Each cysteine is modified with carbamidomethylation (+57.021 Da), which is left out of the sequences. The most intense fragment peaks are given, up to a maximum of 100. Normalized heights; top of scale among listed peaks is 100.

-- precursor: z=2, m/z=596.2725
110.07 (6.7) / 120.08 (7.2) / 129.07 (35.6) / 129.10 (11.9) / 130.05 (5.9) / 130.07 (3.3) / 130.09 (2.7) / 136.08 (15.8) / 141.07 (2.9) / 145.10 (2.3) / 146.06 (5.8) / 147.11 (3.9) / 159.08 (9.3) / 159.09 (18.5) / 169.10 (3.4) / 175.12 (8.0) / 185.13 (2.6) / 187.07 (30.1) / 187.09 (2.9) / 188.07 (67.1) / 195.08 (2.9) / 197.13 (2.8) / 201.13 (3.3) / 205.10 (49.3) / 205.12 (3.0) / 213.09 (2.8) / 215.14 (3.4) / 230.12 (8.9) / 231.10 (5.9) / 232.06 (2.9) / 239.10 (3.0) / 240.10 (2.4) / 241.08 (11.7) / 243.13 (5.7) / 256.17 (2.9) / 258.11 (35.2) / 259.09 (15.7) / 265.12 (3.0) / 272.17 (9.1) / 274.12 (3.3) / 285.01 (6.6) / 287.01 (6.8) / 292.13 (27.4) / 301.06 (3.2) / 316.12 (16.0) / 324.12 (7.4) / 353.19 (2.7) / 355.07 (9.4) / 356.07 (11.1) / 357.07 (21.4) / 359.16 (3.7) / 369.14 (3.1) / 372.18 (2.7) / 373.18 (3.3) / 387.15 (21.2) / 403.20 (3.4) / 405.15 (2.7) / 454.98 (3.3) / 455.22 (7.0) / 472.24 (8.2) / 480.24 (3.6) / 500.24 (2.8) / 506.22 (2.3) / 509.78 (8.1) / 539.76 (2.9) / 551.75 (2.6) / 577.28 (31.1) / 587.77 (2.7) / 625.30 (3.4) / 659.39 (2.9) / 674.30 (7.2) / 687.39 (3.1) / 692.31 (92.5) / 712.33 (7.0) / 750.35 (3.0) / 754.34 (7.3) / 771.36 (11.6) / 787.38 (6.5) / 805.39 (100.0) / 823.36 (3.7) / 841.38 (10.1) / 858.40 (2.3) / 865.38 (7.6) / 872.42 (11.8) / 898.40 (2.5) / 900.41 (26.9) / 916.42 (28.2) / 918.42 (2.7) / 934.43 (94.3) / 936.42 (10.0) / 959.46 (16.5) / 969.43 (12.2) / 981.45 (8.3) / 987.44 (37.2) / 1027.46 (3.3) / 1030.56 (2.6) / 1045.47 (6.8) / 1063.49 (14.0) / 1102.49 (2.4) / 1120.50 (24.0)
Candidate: AGEELDRESW
Certainty: 99%
Calculated monoisotopic mass: 1190.5204 Da | Error: +8.4 ppm | Protein match: Uncharacterized protein C6orf141 (C6orf141, Q5SZD1) | Protein positions: 75-84 | Taxon: Homo sapiens | Order not shown by the fragments: R7-E8
Peaks accounted for: y1 = 205.10, y2 = 292.13, y4 = 577.28, y5 = 692.31, y6 = 805.39, y6^2 = 403.20, y7 = 934.43, y8 = 1063.49, y9 = 1120.50, b2 = 129.07, b3 = 258.11, b4 = 387.15, b5 = 500.24, b8 = 900.41, b9 = 987.44, y1-H2O = 187.09, y2-H2O = 274.12, y5-H2O = 674.30, y6-H2O = 787.38, y7-H2O = 916.42, y8-H2O = 1045.47, y9-H2O = 1102.49, y9-H2O^2 = 551.75, b3-H2O = 240.10, b4-H2O = 369.14, b7-NH3 = 754.34, b9-H2O = 969.43, a3 = 230.12, a4 = 359.16, a5 = 472.24, a8 = 872.42, a9 = 959.46, int GE-CO = 159.08, int GE = 187.07, int EL-CO = 215.14, int EE-CO = 231.10, int EE-H2O = 241.08, int EL = 243.13, int EE = 259.09, int GEE = 316.12, int EEL = 372.18, int RES = 373.18, imm. W = 159.09

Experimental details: The sample is from Homo sapiens. Method used for fragmentation: HCD.